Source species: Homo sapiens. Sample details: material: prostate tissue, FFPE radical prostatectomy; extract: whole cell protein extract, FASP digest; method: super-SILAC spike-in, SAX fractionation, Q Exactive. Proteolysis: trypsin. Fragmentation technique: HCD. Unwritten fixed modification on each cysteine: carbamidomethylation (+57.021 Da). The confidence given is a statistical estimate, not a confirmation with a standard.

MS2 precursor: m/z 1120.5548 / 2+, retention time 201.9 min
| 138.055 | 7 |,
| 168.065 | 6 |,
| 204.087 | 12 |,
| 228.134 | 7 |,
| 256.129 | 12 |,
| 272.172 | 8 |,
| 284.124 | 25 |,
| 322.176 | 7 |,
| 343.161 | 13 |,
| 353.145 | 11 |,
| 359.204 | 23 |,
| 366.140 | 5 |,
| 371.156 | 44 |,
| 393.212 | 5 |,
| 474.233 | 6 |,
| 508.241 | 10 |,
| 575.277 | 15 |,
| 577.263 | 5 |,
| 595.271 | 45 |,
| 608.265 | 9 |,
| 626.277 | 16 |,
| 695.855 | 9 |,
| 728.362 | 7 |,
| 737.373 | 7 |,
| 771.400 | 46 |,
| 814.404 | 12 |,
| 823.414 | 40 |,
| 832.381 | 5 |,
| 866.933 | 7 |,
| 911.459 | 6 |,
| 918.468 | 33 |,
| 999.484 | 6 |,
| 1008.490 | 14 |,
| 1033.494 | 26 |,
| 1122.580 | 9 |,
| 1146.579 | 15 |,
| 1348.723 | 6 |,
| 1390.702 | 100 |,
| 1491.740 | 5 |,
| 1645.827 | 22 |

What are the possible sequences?
[Gln->pyro-Glu]-QLPADSPGTPFLDFPVTDSPR
How sure: 0.99
Not ruled out: nothing close

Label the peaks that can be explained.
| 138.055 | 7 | [?],
| 168.065 | 6 | [?],
| 204.087 | 12 | [?],
| 228.134 | 7 | [?],
| 256.129 | 12 | [int PGT],
| 272.172 | 8 | [y2],
| 284.124 | 25 | [int PAD],
| 322.176 | 7 | [b3],
| 343.161 | 13 | [int SPGT],
| 353.145 | 11 | [?],
| 359.204 | 23 | [y3],
| 366.140 | 5 | [?],
| 371.156 | 44 | [int PADS],
| 393.212 | 5 | [b4],
| 474.233 | 6 | [y4],
| 508.241 | 10 | [b5],
| 575.277 | 15 | [y5],
| 577.263 | 5 | [b6-H2O],
| 595.271 | 45 | [b6],
| 608.265 | 9 | [?],
| 626.277 | 16 | [?],
| 695.855 | 9 | [y12 2+],
| 728.362 | 7 | [?],
| 737.373 | 7 | [y13-H2O 2+],
| 771.400 | 46 | [y7],
| 814.404 | 12 | [y15-H2O 2+],
| 823.414 | 40 | [y15 2+],
| 832.381 | 5 | [b9-H2O],
| 866.933 | 7 | [y16 2+],
| 911.459 | 6 | [?],
| 918.468 | 33 | [y8],
| 999.484 | 6 | [y19-H2O 2+],
| 1008.490 | 14 | [y19 2+],
| 1033.494 | 26 | [y9],
| 1122.580 | 9 | [?],
| 1146.579 | 15 | [y10],
| 1348.723 | 6 | [?],
| 1390.702 | 100 | [y12],
| 1491.740 | 5 | [y13],
| 1645.827 | 22 | [y15]

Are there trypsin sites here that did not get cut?
The peptide contains none.

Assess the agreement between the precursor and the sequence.
The m/z calculates to 1120.5471, so the error is +6.8 ppm.

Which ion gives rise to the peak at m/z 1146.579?
Assignment for m/z 1146.579: y10, i.e. the last 10 residues (LDFPVTDSPR), charge 1+.

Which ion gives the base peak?
mz=1390.702; ion=y12; description=the last 12 residues (PFLDFPVTDSPR), charge 1+